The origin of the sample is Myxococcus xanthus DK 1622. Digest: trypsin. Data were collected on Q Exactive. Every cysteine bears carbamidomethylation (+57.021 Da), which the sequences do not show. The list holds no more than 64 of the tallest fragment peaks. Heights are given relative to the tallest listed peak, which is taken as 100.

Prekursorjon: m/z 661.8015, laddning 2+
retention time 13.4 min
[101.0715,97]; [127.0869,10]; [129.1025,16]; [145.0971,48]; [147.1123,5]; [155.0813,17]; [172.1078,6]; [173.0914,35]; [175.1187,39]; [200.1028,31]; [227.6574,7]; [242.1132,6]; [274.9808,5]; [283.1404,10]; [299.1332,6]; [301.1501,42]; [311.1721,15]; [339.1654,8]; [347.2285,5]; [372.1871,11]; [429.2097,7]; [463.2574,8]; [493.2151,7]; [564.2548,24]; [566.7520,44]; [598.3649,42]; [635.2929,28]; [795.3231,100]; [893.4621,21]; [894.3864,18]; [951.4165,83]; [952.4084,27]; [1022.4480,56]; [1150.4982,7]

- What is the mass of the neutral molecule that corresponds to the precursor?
  Using (m/z − 1.00728) × 2, the mass is 1321.588 Da.

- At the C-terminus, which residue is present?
  Arginine [R].

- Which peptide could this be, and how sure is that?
  * TAQAGVCAACSAR 99%

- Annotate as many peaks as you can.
  175.1187 -> y1, 493.2151 -> y4, 564.2548 -> y5, 635.2929 -> y6, 795.3231 -> y7, 894.3864 -> y8, 951.4165 -> y9, 1022.4480 -> y10, 1150.4982 -> y11, 173.0914 -> b2, 301.1501 -> b3, 372.1871 -> b4, 429.2097 -> b5, 566.7520 -> y11-H2O²⁺, 155.0813 -> b2-H2O, 283.1404 -> b3-H2O, 145.0971 -> a2, 172.1078 -> internal AQ-CO, 200.1028 -> internal AQ, 101.0715 -> imm Q

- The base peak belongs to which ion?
  The ion at m/z 795.3231 is y7, corresponding to the last 7 residues (CAACSAR), charge 1+.

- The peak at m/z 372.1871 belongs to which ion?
  m/z 372.1871 is identified as b4, representing the first 4 residues (TAQA), charge 1+.

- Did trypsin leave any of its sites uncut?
  There are none.

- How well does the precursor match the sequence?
  Calculation gives m/z 661.8006, hence an error of +1.3 ppm.